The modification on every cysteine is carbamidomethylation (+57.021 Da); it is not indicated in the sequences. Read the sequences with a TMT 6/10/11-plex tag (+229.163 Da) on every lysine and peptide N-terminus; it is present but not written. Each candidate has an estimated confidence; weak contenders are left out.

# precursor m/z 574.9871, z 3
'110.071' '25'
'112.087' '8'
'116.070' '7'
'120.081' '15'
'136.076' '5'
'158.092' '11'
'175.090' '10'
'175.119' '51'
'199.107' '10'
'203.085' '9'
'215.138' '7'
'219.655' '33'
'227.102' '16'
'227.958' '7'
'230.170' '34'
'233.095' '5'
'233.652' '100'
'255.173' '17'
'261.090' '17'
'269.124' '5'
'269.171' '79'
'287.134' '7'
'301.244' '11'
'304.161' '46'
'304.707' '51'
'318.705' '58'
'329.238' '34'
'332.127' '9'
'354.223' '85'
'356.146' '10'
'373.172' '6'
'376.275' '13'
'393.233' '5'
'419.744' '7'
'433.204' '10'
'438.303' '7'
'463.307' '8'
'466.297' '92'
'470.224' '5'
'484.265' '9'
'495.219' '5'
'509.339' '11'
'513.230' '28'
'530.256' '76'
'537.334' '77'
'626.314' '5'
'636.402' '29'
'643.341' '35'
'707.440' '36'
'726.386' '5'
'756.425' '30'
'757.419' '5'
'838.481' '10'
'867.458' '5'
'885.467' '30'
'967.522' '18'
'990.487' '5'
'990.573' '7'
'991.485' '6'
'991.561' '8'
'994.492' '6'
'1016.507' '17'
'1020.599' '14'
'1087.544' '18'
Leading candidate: VHAVAMEILPEER
Conf.: 0.99
Modifications: only the fixed ones | Formula: C73[13C]4H128N19[15N]O22S | Monoisotopic mass: 1721.9337 Da | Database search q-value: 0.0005 | Taxon: Drosophila melanogaster | Neutral mass: 1721.939 Da | Order not fixed by the main ion series: none
Labelled peaks:
'110.071' '25' imm. H
'112.087' '8' imm. R-NH3
'116.070' '7' unknown
'120.081' '15' unknown
'136.076' '5' unknown
'158.092' '11' y(1)-NH3
'175.090' '10' AM-CO internal
'175.119' '51' y(1)
'199.107' '10' PE-CO internal
'203.085' '9' AM internal
'215.138' '7' unknown
'219.655' '33' unknown
'227.102' '16' PE internal
'227.958' '7' unknown
'230.170' '34' intact tag
'233.095' '5' ME-CO internal
'233.652' '100' b(2)^2+
'255.173' '17' unknown
'261.090' '17' ME internal
'269.124' '5' unknown
'269.171' '79' b(3)^2+
'287.134' '7' y(2)-NH3
'301.244' '11' a(1)
'304.161' '46' y(2)
'304.707' '51' unknown
'318.705' '58' b(4)^2+
'329.238' '34' b(1)
'332.127' '9' AME internal
'354.223' '85' b(5)^2+
'356.146' '10' PEE internal
'373.172' '6' unknown
'376.275' '13' unknown
'393.233' '5' unknown
'419.744' '7' b(6)^2+
'433.204' '10' y(3)
'438.303' '7' a(2)
'463.307' '8' unknown
'466.297' '92' b(2)
'470.224' '5' unknown
'484.265' '9' b(7)^2+
'495.219' '5' unknown
'509.339' '11' a(3)
'513.230' '28' y(4)-NH3
'530.256' '76' y(4)
'537.334' '77' b(3)
'626.314' '5' y(5)-NH3
'636.402' '29' b(4)
'643.341' '35' y(5)
'707.440' '36' b(5)
'726.386' '5' unknown
'756.425' '30' y(6)
'757.419' '5' unknown
'838.481' '10' b(6)
'867.458' '5' y(7)-H2O
'885.467' '30' y(7)
'967.522' '18' b(7)
'990.487' '5' unknown
'990.573' '7' unknown
'991.485' '6' unknown
'991.561' '8' unknown
'994.492' '6' unknown
'1016.507' '17' y(8)
'1020.599' '14' unknown
'1087.544' '18' y(9)

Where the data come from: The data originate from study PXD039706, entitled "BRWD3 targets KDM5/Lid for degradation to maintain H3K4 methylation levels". Taxon: Drosophila melanogaster. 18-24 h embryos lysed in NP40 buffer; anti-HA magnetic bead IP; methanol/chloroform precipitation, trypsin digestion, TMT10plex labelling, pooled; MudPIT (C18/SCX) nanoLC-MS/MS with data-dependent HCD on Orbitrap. Proteins were cut into peptides with trypsin. The spectra come from Orbitrap Fusion, and fragmentation was by HCD.